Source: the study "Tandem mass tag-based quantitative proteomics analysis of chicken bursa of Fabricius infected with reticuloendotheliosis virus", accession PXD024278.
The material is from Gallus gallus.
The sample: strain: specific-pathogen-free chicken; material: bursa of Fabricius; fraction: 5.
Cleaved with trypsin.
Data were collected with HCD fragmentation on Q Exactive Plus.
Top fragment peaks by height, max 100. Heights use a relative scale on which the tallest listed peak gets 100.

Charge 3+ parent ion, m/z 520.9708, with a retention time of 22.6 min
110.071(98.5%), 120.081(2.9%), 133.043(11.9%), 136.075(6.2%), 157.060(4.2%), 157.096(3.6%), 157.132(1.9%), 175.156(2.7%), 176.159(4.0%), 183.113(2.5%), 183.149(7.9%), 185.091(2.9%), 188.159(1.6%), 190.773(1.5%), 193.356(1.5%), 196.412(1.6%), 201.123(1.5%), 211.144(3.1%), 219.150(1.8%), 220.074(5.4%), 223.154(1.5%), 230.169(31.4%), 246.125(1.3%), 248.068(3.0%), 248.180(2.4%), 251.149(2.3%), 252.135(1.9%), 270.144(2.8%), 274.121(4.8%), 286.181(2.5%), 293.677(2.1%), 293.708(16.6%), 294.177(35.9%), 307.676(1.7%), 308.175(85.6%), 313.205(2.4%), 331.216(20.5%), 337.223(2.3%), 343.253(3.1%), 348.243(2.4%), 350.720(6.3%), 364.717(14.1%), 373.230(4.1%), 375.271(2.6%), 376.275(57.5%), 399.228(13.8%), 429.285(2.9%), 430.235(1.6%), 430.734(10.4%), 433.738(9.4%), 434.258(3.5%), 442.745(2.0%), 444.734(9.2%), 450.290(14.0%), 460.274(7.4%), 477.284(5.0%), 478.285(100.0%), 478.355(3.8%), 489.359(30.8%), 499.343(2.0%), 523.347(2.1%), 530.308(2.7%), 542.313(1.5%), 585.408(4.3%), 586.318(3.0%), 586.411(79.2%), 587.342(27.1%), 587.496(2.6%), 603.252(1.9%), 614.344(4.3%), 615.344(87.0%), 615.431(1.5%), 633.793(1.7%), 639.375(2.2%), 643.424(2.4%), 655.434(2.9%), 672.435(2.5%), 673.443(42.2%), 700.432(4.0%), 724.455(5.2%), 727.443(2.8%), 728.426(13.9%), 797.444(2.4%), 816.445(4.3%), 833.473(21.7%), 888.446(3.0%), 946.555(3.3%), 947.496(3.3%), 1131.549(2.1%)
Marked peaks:
376.275,y1 +K(tmt)
489.359,y2 +L
586.411,y3 +P
293.708,y3²⁺
673.443,y4 +S
337.223,y4²⁺
833.473,y5 +C(cam)
946.555,y6 +L
542.313,y7²⁺ +H
331.216,b1 +(tmt)-T
478.285,b2 +F
615.344,b3 +H
308.175,b3²⁺
728.426,b4 +L
364.717,b4²⁺
444.734,b5²⁺ +C(cam)
655.434,y4-H2O
816.445,y5-NH3
460.274,b2-H2O
450.290,a2
587.342,a3
700.432,a4
157.096,internal-SP-CO
183.149,internal-PL-CO
185.091,internal-SP
211.144,internal-PL
220.074,internal-C(cam)S-CO
223.154,internal-HL-CO
246.125,internal-LC(cam)-CO
248.068,internal-C(cam)S
251.149,internal-HL
274.121,internal-LC(cam)
110.071,H immonium
120.081,F immonium
133.043,C(cam) immonium
230.169,cleaved tag
Candidate sequences:
1. (tmt)-TFHLC(cam)SPLK(tmt) (almost certain)
Formula: C66[13C]8H119N15[15N]2O17S; Monoisotopic mass: 1559.8900 Da; Matched intensity: 80%; Species: Gallus gallus; Neutral mass: 1559.891 Da; Order not fixed by the main ion series: none